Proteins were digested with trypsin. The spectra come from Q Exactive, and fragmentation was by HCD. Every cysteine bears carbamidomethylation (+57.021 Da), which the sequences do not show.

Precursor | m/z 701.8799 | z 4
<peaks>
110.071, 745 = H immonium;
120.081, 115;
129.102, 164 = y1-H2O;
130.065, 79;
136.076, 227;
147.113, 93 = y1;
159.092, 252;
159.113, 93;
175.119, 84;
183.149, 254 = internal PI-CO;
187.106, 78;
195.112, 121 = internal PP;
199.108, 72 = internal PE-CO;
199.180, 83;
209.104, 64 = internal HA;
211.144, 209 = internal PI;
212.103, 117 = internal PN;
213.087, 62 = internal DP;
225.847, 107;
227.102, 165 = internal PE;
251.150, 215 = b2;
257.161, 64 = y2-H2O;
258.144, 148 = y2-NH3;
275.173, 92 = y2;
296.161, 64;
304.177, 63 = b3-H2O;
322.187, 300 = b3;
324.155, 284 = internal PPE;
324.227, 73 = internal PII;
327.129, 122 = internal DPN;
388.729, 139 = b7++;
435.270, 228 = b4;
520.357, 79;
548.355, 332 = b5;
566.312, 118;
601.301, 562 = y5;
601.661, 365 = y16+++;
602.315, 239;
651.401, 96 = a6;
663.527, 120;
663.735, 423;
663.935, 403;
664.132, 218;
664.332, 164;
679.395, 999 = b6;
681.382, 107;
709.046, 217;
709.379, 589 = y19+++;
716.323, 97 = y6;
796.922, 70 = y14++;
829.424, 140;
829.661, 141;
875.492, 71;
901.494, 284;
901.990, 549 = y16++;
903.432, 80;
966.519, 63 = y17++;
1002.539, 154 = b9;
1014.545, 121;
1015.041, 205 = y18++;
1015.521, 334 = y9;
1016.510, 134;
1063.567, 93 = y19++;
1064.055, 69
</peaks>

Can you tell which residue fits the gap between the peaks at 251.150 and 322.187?
The step is 71.037; alanine (A) has residue mass 71.037 and matches it.

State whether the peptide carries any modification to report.
Yes. Present: deamidation on N14.

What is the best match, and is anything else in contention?
#1 LHALLMPPEPIIIN(deam)HVISVDPNDQK - 0.90

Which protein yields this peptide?
SWI/SNF-related matrix-associated actin-dependent regulator of chromatin subfamily D member 1 (SMARCD1, Q96GM5), residues 361 to 385.

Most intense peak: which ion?
m/z 679.395 is labelled b6, which refers to the first 6 residues (LHALLM), charge 1+.